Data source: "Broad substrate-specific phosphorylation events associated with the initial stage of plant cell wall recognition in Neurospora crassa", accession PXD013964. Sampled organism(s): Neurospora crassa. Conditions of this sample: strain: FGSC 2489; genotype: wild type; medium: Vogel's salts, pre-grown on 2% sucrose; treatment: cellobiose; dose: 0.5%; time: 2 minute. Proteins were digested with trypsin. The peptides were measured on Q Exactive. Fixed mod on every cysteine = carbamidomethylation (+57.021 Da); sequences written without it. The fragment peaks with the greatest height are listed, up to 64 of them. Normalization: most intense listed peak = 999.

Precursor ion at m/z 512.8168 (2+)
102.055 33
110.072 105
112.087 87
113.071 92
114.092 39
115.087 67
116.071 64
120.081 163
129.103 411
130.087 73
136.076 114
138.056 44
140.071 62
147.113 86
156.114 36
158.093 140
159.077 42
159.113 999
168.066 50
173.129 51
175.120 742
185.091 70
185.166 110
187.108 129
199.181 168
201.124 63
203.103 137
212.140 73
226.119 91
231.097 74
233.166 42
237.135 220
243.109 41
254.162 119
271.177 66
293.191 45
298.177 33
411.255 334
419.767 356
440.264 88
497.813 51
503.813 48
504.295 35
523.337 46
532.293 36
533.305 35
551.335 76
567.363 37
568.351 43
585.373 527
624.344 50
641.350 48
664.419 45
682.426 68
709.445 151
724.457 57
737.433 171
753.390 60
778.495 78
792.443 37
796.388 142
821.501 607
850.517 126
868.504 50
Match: SVPRPSIIR
Chance of being right: 95%
Could also be: none
Modified residues: none; Chemical formula: C45H81N15O12; Precursor error: +0.1 ppm; Explained intensity: 61%; Bond coverage: 5 of 8; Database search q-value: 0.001; Protein: TOM7 (tom7, V5ILY4); Organism: Neurospora crassa; Residues the ladder does not order: S1-V2, P3-R4, P5-S6
Peak labels: 159.113: a2, 175.120: y1, 821.501: y7-NH3, 585.373: y5, 419.767: y7^2+, 411.255: y7-NH3^2+, 737.433: b7, 158.093: y1-NH3, 187.108: b2, 850.517: b8, 254.162: internal PR, 440.264: b4, 112.087: imm R-NH3, 551.335: internal PRPSI, 185.091: internal PS, 271.177: y2-NH3, 201.124: internal SI, 724.457: y6-NH3, 173.129: internal SI-CO, 624.344: b6, 503.813: p-H2O^2+, 664.419: internal PRPSII, 293.191: y5^2+, 568.351: y5-NH3, 567.363: y5-H2O, 298.177: internal PSI